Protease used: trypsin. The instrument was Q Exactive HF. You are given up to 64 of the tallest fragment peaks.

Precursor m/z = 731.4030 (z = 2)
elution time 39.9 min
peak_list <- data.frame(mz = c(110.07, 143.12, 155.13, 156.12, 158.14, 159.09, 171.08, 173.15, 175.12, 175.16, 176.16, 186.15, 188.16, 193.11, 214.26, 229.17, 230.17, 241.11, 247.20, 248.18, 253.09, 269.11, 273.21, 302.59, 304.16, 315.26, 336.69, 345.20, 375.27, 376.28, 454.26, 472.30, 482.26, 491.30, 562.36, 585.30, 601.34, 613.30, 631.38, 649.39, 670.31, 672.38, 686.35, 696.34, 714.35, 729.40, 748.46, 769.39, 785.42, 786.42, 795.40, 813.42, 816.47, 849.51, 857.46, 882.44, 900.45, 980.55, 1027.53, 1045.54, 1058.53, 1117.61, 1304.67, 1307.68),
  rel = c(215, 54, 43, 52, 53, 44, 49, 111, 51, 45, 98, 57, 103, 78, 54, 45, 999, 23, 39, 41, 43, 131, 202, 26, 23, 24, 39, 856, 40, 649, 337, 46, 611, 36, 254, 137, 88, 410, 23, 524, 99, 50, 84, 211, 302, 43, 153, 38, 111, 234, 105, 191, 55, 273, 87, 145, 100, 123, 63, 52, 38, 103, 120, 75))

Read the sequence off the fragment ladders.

A precursor at m/z 731.4030 with charge 2+ means a neutral mass of 1460.791 Da.

The y ions, taken from the C-terminus, build up from water plus a proton (19.018):
y1 376.28: +357.26 = K(+229.16)
y2 562.36: +186.08 = W
y3 649.39: +87.03 = S
y4 748.46: +99.07 = V
y5 849.51: +101.05 = T
y6 980.55: +131.04 = M
y7 1117.61: +137.06 = H
Between the last y ion and the whole peptide (MH+): 344.19 = D with the terminal +229.16

b series, N-terminal end first, starting from the mass of a proton (1.007):
b1 345.20: +344.19 = D with the terminal +229.16
b2 482.26: +137.06 = H
b3 613.30: +131.04 = M
b4 714.35: +101.05 = T
b5 813.42: +99.07 = V
b6 900.45: +87.03 = S
Whole peptide (MH+, less water) minus the last b ion: 543.34 = perhaps K(+229.16) + W (order unknown)

Result: [+229.1629]-DHMTVSWK[+229.1629], 1460.785 Da (calculated).

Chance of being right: 99%
Ion assignments: 110.07 imm H, 159.09 imm W, 230.17 cleaved tag, 241.11 internal HM-CO, 269.11 internal HM, 345.20 b1, 376.28 y1, 454.26 a2, 482.26 b2, 562.36 y2, 585.30 a3, 613.30 b3, 631.38 y3-H2O, 649.39 y3, 686.35 a4, 696.34 b4-H2O, 714.35 b4, 748.46 y4, 785.42 a5, 795.40 b5-H2O, 813.42 b5, 849.51 y5, 882.44 b6-H2O, 900.45 b6, 980.55 y6, 1117.61 y7